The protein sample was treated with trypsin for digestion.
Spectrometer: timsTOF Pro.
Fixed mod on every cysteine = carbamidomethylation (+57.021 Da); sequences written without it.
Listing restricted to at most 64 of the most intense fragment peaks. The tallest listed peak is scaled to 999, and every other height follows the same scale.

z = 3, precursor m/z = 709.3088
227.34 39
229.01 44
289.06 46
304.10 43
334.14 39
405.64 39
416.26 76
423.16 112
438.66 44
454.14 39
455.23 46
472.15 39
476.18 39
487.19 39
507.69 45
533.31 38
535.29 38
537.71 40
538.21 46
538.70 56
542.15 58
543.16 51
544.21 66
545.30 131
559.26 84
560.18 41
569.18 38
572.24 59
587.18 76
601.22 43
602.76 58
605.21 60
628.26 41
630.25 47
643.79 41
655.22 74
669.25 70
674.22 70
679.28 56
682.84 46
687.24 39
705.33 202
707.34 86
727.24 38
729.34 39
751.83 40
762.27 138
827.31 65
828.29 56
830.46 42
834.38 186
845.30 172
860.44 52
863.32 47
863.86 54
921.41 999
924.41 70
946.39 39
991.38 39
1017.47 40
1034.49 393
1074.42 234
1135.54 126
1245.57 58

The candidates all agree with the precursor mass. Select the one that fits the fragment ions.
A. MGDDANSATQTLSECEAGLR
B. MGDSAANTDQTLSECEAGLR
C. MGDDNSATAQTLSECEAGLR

The answer is A, MGDDANSATQTLSECEAGLR. The number of matched b and y ions is 12 for A, 10 for B and 10 for C.

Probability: 99%
Fragment assignments: y4 = 416.26, y5 = 545.30, y6 = 705.33, y7 = 834.38, y8 = 921.41, y9 = 1034.49, y10 = 1135.54, y12++ = 682.84, b3 = 304.10, b8 = 762.27, b9 = 863.32, b10 = 991.38, y9-NH3 = 1017.47, y10-H2O++ = 559.26, y11-H2O = 1245.57, b5-H2O = 472.15, b6-NH3 = 587.18, b9-H2O = 845.30, b11-H2O = 1074.42